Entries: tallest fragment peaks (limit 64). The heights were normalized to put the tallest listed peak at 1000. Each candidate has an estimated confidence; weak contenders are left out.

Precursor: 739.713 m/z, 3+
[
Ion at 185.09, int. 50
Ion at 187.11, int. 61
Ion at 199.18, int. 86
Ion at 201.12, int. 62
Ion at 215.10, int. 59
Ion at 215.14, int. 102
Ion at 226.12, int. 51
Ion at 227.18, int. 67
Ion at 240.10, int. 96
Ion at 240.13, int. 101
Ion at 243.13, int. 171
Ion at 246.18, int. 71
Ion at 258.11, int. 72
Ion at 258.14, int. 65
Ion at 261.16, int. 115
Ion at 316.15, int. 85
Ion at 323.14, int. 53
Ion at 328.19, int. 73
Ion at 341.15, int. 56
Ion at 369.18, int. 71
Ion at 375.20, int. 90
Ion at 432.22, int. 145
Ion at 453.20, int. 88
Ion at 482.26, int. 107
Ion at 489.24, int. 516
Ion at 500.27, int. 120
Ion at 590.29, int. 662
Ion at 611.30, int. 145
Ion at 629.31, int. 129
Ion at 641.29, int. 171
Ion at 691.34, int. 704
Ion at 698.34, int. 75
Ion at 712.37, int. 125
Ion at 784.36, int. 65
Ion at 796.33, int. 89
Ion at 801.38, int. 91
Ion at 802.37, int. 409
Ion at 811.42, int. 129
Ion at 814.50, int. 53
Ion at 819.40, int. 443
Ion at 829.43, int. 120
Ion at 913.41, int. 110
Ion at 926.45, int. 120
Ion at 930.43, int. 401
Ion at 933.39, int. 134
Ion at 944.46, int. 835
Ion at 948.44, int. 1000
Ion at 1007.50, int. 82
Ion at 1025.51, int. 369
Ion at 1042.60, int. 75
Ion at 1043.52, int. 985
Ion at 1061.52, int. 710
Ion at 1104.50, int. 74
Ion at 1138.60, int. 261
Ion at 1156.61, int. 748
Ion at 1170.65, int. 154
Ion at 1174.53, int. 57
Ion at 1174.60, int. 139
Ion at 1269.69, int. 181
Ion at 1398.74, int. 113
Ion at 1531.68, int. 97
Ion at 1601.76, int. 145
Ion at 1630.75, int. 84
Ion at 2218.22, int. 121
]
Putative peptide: EKELESIDVLLEQTTGGNNK
Confidence: confident
PTMs: none; Chemical formula: C93H157N25O37; Backbone bonds with an ion: 15 of 19; Taxon: Saccharomyces cerevisiae; Measured neutral mass: 2216.117 Da; Residues the ladder does not order: E1-K2, E3-L4, S6-I7, N19-K20
What each peak is: 185.09: b3-H2O²⁺, 187.11: DV-CO internal, 199.18: LL-CO internal, 201.12: SI internal, 215.10: DV internal, 215.14: EL-CO internal, 227.18: LL internal, 240.10: EQ-H2O internal, 240.13: b2-H2O, 243.13: EL internal, 258.11: EQ internal, 258.14: b2, 261.16: y2, 316.15: SID internal, 328.19: IDV internal, 369.18: b3-H2O, 375.20: y3, 432.22: y4, 482.26: b4-H2O, 489.24: y5, 500.27: b4, 590.29: y6, 611.30: b5-H2O, 629.31: b5, 691.34: y7, 698.34: b6-H2O, 801.38: y8-H2O, 802.37: y8-NH3, 811.42: b7-H2O, 819.40: y8, 829.43: b7, 926.45: b8-H2O, 930.43: y9-H2O, 944.46: b8, 948.44: y9, 1025.51: b9-H2O, 1043.52: b9, 1061.52: y10, 1138.60: b10-H2O, 1156.61: b10, 1174.60: y11, 1269.69: b11, 1398.74: b12

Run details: This sample is of Saccharomyces cerevisiae origin. The sample: material: affinity pull-down eluate. Enzymatic digestion was performed using trypsin. Acquired on Orbitrap Fusion Lumos. These are deconvoluted peaks, so an ion of higher charge, the precursor included, can appear at its 1+ m/z.